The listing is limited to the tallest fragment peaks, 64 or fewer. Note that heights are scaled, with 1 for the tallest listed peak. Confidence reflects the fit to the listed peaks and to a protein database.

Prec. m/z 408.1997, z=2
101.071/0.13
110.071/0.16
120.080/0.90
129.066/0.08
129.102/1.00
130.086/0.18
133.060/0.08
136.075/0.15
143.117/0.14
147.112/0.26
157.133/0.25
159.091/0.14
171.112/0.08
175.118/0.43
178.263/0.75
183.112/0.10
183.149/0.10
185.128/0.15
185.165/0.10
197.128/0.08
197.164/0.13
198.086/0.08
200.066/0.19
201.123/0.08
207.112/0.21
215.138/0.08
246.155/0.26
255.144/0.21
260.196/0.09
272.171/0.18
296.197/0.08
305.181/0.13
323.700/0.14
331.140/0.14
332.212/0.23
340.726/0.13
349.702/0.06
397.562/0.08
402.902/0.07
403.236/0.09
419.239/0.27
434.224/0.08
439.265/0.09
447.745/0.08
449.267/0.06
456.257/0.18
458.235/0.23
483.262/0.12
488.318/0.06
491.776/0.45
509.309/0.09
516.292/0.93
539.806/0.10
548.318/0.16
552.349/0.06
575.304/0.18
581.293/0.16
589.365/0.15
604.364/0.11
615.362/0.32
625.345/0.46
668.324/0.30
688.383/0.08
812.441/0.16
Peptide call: FSFEGTK
Posterior probability: 0.99
Alternative assignments: nothing close
Error: -1.6 ppm | Bond coverage: 5 of 6 | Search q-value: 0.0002 | Source protein: Solute carrier family 7 member 5 (SLC7A5, A0A096N2R0) | Location: 231-237
Peak assignments:
101.071/0.13 "unknown"
110.071/0.16 "unknown"
120.080/0.90 "imm(F)"
129.066/0.08 "unknown"
129.102/1.00 "y1-H2O"
130.086/0.18 "y1-NH3"
133.060/0.08 "unknown"
136.075/0.15 "unknown"
143.117/0.14 "unknown"
147.112/0.26 "y1"
157.133/0.25 "unknown"
159.091/0.14 "unknown"
171.112/0.08 "unknown"
175.118/0.43 "unknown"
178.263/0.75 "unknown"
183.112/0.10 "unknown"
183.149/0.10 "unknown"
185.128/0.15 "unknown"
185.165/0.10 "unknown"
197.128/0.08 "unknown"
197.164/0.13 "unknown"
198.086/0.08 "unknown"
200.066/0.19 "unknown"
201.123/0.08 "unknown"
207.112/0.21 "a2"
215.138/0.08 "unknown"
246.155/0.26 "unknown"
255.144/0.21 "unknown"
260.196/0.09 "unknown"
272.171/0.18 "unknown"
296.197/0.08 "unknown"
305.181/0.13 "y3"
323.700/0.14 "unknown"
331.140/0.14 "unknown"
332.212/0.23 "unknown"
340.726/0.13 "unknown"
349.702/0.06 "unknown"
397.562/0.08 "unknown"
402.902/0.07 "unknown"
403.236/0.09 "unknown"
419.239/0.27 "unknown"
434.224/0.08 "y4"
439.265/0.09 "unknown"
447.745/0.08 "unknown"
449.267/0.06 "unknown"
456.257/0.18 "unknown"
458.235/0.23 "unknown"
483.262/0.12 "unknown"
488.318/0.06 "unknown"
491.776/0.45 "unknown"
509.309/0.09 "unknown"
516.292/0.93 "unknown"
539.806/0.10 "unknown"
548.318/0.16 "unknown"
552.349/0.06 "unknown"
575.304/0.18 "unknown"
581.293/0.16 "y5"
589.365/0.15 "unknown"
604.364/0.11 "unknown"
615.362/0.32 "unknown"
625.345/0.46 "unknown"
668.324/0.30 "y6"
688.383/0.08 "unknown"
812.441/0.16 "unknown"

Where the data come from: Conditions of this sample: organism: Papio (baboon). Protease: trypsin. Which instrument and fragmentation? Orbitrap Fusion Lumos and HCD.